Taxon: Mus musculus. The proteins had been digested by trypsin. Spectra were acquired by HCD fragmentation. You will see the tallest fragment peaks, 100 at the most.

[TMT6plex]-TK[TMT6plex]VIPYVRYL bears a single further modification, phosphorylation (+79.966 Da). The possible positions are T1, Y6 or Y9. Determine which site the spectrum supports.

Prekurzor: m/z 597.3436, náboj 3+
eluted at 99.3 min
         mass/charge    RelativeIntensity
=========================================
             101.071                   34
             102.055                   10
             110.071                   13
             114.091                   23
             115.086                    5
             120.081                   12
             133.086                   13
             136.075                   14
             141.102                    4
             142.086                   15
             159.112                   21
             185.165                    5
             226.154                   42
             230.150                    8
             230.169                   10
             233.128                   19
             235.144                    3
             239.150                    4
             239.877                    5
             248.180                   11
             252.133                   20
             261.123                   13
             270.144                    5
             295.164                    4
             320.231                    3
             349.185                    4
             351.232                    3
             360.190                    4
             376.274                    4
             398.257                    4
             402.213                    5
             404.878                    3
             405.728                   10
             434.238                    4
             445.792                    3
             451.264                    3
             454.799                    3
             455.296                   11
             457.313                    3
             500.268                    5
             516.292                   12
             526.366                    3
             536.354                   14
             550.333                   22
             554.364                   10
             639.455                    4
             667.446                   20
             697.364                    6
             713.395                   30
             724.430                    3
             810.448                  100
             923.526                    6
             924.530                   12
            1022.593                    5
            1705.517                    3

y6++ at 405.728, y5 at 713.395 and y6 at 810.448 can be explained by T1 but not by Y6. Looking at y4 at 550.333, y5 at 713.395 and y6 at 810.448, the match is with T1, not with Y9. The peptide is [TMT6plex]-T[Phospho]K[TMT6plex]VIPYVRYL; the site is T1.

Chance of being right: 0.90
Peak identities: 114.091 y1-H2O; 136.075 imm. Y; 230.169 whole tag; 295.164 y2; 360.190 internal PYV; 405.728 y6++; 434.238 y3-NH3; 451.264 y3; 516.292 internal PYVR; 550.333 y4; 713.395 y5; 810.448 y6; 923.526 y7; 1022.593 y8